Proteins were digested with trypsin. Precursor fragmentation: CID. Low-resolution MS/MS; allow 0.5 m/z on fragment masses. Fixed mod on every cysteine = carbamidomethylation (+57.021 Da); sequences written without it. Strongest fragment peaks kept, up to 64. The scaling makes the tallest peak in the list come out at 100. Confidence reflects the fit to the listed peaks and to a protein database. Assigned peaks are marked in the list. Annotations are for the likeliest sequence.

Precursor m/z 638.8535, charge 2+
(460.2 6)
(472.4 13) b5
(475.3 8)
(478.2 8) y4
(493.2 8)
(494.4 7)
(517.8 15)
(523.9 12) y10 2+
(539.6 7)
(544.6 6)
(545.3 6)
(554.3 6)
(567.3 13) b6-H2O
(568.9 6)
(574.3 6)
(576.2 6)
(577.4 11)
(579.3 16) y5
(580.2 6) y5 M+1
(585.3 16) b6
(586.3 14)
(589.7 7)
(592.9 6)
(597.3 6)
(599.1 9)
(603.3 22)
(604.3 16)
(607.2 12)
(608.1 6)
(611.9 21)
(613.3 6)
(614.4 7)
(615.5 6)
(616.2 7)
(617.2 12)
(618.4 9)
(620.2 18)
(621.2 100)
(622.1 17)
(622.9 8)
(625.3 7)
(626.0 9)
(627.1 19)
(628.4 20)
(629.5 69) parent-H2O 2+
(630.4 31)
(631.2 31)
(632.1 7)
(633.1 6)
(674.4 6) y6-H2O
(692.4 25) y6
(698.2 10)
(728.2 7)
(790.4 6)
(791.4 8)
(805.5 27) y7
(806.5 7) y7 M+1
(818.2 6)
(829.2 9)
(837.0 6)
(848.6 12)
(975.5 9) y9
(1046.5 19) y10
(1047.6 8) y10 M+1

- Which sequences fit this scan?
  TEAGLILTETTK
Est. probability: 0.99

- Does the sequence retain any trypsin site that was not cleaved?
  No, none.